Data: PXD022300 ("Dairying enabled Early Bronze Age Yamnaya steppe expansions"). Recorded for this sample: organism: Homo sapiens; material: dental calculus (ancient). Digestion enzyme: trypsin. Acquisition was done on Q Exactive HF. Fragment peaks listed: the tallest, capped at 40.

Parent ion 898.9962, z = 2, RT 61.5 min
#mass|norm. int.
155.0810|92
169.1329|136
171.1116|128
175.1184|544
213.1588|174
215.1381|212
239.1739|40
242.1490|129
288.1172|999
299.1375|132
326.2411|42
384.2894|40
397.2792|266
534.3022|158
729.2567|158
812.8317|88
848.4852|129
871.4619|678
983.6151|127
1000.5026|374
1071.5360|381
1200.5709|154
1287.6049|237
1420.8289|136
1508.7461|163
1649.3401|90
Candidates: {"VLLALSEAEGPGGESLVR": "99%"}
Chemical formula: C78H133N21O27 | Intensity explained: 68% | Bonds covered: 9 of 17 | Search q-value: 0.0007 | Order taken from the database: V1-L2, G10-V17
Peak identities: {"175.12": "y1", "871.46": "y9", "1000.50": "y10", "1071.54": "y11", "1200.57": "y12", "1287.60": "y13", "213.16": "b2", "326.24": "b3", "397.28": "b4", "155.08": "int(GP)", "288.12": "int(SEA)"}